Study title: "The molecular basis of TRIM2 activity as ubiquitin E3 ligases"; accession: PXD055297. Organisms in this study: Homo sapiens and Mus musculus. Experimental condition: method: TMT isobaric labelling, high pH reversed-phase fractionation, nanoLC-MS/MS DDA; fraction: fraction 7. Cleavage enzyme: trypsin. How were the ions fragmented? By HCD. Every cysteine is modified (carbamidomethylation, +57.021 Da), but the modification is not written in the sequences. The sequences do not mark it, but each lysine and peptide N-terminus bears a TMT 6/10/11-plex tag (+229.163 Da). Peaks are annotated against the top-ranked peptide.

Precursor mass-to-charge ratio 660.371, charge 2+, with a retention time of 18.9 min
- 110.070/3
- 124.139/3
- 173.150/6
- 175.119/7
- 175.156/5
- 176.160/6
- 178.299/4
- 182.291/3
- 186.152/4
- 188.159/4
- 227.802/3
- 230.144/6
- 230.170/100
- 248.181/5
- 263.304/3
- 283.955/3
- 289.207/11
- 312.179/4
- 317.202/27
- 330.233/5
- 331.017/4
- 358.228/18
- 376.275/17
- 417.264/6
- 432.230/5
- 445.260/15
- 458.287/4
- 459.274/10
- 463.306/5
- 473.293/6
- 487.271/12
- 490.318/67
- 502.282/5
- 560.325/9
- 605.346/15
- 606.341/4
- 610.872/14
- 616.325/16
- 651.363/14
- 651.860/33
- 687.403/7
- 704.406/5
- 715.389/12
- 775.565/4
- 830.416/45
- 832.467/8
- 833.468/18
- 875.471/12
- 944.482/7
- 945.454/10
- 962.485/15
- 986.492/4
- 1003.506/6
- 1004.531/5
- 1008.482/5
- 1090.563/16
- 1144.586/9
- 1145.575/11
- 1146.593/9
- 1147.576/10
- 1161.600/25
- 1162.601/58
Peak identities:
230.170,whole tag
289.207,a1
317.202,b1
376.275,y1
417.264,a2
445.260,b2
473.293,y2-NH3
490.318,y2
502.282,b3
605.346,y3
616.325,b4
651.363,prec-H2O 2+
651.860,prec-NH3 2+
704.406,y4
715.389,b5
830.416,b6
875.471,y6
Sequence: SQGNVDNK, 99%
Theoretical neutral mass: 1318.7247 Da | Order taken from the database: none